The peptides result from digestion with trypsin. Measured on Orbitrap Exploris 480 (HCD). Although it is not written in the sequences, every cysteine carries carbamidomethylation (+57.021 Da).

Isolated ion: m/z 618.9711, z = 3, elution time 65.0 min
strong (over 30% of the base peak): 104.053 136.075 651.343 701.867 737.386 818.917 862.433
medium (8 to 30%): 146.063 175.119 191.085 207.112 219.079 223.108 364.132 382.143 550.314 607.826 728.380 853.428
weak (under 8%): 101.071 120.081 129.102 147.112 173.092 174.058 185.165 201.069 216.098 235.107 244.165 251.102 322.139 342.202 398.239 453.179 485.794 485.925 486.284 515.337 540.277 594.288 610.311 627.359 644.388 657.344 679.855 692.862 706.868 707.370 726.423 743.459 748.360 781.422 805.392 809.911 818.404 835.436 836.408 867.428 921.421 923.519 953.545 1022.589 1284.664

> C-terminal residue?
Arginine, symbol R.

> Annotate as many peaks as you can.
175.119 y1 | 515.337 y4 | 644.388 y5 | 485.794 y8 2+ | 550.314 y9 2+ | 607.826 y10 2+ | 651.343 y11 2+ | 701.867 y12 2+ | 737.386 y13 2+ | 818.917 y14 2+ | 862.433 y15 2+ | 219.079 b2 | 382.143 b3 | 453.179 b4 | 627.359 y5-NH3 | 726.423 y6-NH3 | 953.545 y8-NH3 | 1284.664 y11-NH3 | 692.862 y12-H2O 2+ | 728.380 y13-H2O 2+ | 809.911 y14-H2O 2+ | 853.428 y15-H2O 2+ | 201.069 b2-H2O | 364.132 b3-H2O | 191.085 a2 | 173.092 internal-AT | 207.112 internal-YA-CO | 223.108 internal-SY-CO | 235.107 internal-YA | 251.102 internal-SY | 322.139 internal-SYA | 342.202 internal-IVE | 104.053 immonium M | 136.075 immonium Y

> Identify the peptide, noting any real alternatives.
1. MSYATSDENIVEAIRR - near certain, 99%

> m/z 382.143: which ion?
That's b3 at m/z 382.143, in other words the first 3 residues (MSY), charge 1+.

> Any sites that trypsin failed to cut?
After R15; 1 in total.

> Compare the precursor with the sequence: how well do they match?
Error -1.4 ppm vs. calculated m/z 618.9720.